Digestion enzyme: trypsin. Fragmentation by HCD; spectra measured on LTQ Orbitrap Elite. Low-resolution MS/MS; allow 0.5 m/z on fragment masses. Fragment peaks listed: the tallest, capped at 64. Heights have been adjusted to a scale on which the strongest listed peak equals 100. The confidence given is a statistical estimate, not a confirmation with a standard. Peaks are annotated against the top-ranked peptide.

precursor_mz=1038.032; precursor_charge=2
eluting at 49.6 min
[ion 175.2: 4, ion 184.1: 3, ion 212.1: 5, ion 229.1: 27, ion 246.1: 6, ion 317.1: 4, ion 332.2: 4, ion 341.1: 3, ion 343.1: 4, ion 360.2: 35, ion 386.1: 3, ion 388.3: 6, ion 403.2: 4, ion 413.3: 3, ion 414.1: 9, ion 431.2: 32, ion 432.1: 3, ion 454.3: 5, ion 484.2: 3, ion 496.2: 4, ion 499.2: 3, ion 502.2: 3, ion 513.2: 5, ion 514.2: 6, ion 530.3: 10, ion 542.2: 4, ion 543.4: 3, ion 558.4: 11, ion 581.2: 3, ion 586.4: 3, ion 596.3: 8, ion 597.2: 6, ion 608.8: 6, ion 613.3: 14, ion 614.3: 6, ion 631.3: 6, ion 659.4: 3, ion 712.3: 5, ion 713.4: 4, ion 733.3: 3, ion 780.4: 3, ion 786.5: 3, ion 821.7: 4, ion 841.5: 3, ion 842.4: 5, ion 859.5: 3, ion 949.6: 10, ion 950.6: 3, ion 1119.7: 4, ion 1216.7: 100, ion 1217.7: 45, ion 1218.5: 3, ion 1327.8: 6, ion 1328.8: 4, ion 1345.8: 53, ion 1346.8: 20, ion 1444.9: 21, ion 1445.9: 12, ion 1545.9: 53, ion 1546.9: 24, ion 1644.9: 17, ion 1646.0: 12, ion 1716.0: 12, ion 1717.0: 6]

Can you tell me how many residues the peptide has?
Length: 20 residues.

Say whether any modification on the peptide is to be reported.
No, nothing to report.

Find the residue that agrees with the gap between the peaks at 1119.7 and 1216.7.
The step is 97.0; proline (P) has residue mass 97.1 and matches it.

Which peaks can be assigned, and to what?
mz,ion
175.2,y1
212.1,b2-NH3
229.1,b2
332.2,a3
343.1,b3-NH3
360.2,b3
388.3,y4
403.2,a4
413.3,b4-H2O
414.1,b4-NH3
431.2,b4
432.1,b4 iso1
502.2,a5
513.2,b5-NH3
530.3,b5
558.4,y6
608.8,y12++
613.3,b6-H2O
631.3,b6
712.3,b7-H2O
786.5,y8
841.5,b8-H2O
842.4,b8-NH3
859.5,b8
949.6,y9
950.6,y9 iso1
1119.7,y11
1216.7,y12
1217.7,y12 iso1
1327.8,y13-H2O
1345.8,y13
1346.8,y13 iso1
1444.9,y14
1445.9,y14 iso1
1545.9,y15
1546.9,y15 iso1
1644.9,y16
1646.0,y16 iso1
1716.0,y17

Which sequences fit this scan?
NNMAVTVEPGIYVEGLGGVR
Est. probability: 99%

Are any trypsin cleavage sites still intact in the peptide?
Missed cleavages: none.

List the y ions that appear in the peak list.
y1, y4, y6, y8, y9, y11, y12, y13, y14, y15, y16 and y17.